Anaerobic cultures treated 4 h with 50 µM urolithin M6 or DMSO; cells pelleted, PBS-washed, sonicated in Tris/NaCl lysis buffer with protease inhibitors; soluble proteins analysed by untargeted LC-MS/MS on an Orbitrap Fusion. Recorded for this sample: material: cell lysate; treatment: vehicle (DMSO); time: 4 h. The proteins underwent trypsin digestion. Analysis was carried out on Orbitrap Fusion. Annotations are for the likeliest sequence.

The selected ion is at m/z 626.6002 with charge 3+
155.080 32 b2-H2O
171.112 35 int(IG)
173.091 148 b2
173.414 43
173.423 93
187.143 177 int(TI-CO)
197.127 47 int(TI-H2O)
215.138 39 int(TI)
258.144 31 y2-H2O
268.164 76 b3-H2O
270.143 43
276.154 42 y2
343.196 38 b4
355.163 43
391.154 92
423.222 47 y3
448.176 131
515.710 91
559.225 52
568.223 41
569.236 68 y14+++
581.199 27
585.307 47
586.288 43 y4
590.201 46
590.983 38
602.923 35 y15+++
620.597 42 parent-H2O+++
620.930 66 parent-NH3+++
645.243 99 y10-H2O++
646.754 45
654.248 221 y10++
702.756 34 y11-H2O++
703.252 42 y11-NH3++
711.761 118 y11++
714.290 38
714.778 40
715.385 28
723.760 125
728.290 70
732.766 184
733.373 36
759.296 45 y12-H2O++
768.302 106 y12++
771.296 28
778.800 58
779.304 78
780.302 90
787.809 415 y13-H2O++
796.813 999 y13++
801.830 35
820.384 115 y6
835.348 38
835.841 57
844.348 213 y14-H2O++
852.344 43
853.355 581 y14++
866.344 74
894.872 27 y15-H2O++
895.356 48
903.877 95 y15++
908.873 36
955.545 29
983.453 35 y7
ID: ATIGIDGDNYSFYFEK plus a calcium ion in place of two protons (+37.947 Da), site not determined (highly likely)
Source protein: Glucan-binding YG repeat protein (ABID13_002364, A0ABV2FXG7) | Position in protein: 425-440 | Protein's organism: Enterocloster citroniae